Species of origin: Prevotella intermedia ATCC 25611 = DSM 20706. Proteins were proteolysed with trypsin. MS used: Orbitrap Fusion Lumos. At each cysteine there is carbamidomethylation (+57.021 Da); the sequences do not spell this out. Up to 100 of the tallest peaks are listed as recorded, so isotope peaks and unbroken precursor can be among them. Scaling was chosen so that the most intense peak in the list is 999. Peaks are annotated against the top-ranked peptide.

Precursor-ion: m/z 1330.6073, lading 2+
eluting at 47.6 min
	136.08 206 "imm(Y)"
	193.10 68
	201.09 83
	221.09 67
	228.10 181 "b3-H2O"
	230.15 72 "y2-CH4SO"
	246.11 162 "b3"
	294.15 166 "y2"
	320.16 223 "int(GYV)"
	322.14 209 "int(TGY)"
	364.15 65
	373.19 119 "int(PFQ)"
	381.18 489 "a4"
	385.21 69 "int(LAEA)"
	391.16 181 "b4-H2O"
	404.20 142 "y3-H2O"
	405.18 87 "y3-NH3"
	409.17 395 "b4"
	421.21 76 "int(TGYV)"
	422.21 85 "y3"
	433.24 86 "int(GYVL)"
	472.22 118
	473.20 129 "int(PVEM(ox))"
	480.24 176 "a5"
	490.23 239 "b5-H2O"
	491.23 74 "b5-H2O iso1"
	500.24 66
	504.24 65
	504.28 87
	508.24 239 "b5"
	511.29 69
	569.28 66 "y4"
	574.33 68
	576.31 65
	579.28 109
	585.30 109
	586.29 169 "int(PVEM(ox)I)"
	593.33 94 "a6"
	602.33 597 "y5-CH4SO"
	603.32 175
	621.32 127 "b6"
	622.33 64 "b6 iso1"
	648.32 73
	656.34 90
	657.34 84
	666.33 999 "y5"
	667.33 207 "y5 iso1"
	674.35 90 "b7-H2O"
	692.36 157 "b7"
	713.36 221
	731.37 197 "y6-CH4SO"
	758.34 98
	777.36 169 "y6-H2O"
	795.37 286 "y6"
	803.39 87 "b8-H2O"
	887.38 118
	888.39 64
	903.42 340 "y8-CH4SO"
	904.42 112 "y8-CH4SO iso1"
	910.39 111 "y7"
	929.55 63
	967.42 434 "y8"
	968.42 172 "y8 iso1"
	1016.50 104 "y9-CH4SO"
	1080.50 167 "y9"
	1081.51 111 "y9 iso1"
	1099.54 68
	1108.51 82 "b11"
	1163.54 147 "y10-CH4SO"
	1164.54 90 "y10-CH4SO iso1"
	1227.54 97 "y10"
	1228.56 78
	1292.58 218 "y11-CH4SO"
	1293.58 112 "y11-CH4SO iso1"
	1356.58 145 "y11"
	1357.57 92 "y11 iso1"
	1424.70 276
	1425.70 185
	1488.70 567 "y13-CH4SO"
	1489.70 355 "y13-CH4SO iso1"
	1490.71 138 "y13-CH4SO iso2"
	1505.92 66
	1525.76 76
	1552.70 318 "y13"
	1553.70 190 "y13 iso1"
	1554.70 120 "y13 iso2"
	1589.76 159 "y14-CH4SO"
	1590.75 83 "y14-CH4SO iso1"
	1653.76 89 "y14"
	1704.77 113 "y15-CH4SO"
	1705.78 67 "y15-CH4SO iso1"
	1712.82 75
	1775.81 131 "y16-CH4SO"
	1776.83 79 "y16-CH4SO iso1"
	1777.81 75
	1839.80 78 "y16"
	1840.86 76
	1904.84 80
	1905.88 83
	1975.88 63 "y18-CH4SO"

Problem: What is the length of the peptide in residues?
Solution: 24 residues in total.

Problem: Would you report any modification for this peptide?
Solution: Yes. Modification entry: oxidation on M15 and oxidation on M23.

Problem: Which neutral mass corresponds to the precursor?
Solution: It comes to 2659.200 Da, via (m/z − 1.00728) × 2.

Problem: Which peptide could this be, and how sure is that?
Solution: STGYVLAEADTPVEM(ox)IGDEPFQM(ox)K (almost certain)